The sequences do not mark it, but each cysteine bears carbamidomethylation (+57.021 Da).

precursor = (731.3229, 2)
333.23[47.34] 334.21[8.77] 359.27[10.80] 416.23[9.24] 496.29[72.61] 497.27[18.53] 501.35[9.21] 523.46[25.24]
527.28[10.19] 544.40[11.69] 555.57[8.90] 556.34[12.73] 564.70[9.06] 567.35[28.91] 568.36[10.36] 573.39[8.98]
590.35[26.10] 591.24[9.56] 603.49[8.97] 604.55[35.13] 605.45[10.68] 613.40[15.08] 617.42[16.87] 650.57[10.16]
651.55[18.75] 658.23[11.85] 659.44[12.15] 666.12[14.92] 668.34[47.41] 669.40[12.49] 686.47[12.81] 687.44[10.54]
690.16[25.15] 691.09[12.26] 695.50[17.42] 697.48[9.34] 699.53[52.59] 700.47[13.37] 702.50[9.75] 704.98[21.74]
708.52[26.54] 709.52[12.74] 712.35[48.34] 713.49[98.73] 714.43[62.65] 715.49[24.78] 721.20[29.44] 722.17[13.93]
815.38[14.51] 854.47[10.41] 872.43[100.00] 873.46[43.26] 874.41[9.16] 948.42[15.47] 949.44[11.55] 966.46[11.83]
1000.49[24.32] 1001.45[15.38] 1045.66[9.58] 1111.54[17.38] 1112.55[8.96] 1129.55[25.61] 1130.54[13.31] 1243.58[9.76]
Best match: FAS[Formyl]QQGM[Oxidation]TAYGTR [0.75]; [Formyl]-FASQQGM[Oxidation]TAYGTR [0.15]
The peaks do not settle the modification site.
Protein match: Calponin-1 (CNN1, P51911); Position in protein: 173-185; Taxon: Homo sapiens; Neutral mass: 1460.631 Da
Annotated peaks for the first candidate: 333.23: y3, 334.21: b3, 496.29: y4, 497.27: y4 iso1, 567.35: y5, 568.36: y5 iso1, 590.35: b5, 591.24: b5 iso1, 668.34: y6, 669.40: y6 iso1, 815.38: y7, 854.47: y8-H2O, 872.43: y8, 873.46: y8 iso1, 948.42: b9-H2O, 966.46: b9, 1000.49: y9, 1001.45: y9 iso1, 1111.54: y10-NH3 or b10-H2O, 1129.55: b10, 1130.54: b10 iso1, 1243.58: y11

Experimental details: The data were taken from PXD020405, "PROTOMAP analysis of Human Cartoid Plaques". The sample material stems from Homo sapiens. Sample details: material: carotid atherosclerotic plaque tissue; clinical group: carotid atherosclerosis; method: SDS-PAGE in-gel tryptic digest, label-free LC-MS/MS; fraction: gel band 15. Digestion was done with trypsin. Fragmentation used: CID. Low-resolution MS/MS; allow 0.5 m/z on fragment masses.